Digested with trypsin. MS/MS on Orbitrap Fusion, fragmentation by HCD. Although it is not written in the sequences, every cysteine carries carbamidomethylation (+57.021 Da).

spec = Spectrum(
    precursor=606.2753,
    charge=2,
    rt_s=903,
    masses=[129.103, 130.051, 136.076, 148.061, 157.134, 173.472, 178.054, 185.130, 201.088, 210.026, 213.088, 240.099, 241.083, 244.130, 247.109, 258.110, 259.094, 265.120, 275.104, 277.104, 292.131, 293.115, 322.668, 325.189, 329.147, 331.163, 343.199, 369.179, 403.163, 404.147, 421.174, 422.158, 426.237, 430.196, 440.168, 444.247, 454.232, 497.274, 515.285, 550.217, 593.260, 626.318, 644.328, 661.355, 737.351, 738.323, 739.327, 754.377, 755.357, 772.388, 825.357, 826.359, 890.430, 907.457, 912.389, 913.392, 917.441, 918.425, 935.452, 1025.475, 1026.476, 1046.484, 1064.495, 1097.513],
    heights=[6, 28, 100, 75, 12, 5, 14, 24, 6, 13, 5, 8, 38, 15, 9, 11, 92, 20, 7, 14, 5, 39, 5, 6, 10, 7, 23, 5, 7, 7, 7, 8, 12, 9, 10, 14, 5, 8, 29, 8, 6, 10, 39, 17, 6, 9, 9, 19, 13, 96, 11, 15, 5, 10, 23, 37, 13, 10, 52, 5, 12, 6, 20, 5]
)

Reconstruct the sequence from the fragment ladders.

The neutral mass of the precursor (m/z 606.2753, 2+) is 1210.536 Da.

y ions: C-terminus first, starting mass water plus a proton (19.018):
y1 148.061: +129.043 = E
y2 277.104: +129.043 = E
y3 440.168: +163.064 = Y
Step from the final y ion to the whole peptide (MH+): 771.38 = residues not identified by this step

b ladder, read from the N-terminal end, beginning with a proton (1.007):
b2 244.130: +243.123 = a gap that could be D + K, or R + S
b3 343.199: +99.069 = V
b4 444.247: +101.048 = T
b5 515.285: +71.038 = A
b6 644.328: +129.043 = E
b7 772.388: +128.060 = Q
b8 935.452: +163.064 = Y
b9 1064.495: +129.043 = E
Remaining mass between the last b ion and MH+ - H2O: 129.04 = E

What the steps support is [243.123]VTAEQYEE; they leave the rest open.

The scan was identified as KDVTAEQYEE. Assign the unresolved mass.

KD accounts for the 243.123 gap (calc. 243.122).
The peptide's calculated mass is 1210.535 Da.

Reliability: 99%
Ions assigned: 130.051 [y1-H2O], 136.076 [immonium Y], 148.061 [y1], 201.088 [int. AE], 240.099 [int. EQ-H2O], 244.130 [b2], 258.110 [int. EQ], 259.094 [y2-H2O], 265.120 [int. YE-CO], 275.104 [int. YE-H2O], 277.104 [y2], 292.131 [int. QY], 293.115 [int. YE], 322.668 [b6++], 325.189 [b3-H2O], 329.147 [int. AEQ], 343.199 [b3], 403.163 [int. EQY-H2O], 421.174 [int. EQY], 422.158 [y3-H2O], 426.237 [b4-H2O], 430.196 [int. TAEQ], 440.168 [y3], 444.247 [b4], 497.274 [b5-H2O], 515.285 [b5], 550.217 [y4-H2O], 626.318 [b6-H2O], 644.328 [b6], 754.377 [b7-H2O], 755.357 [b7-NH3], 772.388 [b7], 907.457 [a8], 917.441 [b8-H2O], 918.425 [b8-NH3], 935.452 [b8], 1046.484 [b9-H2O], 1064.495 [b9]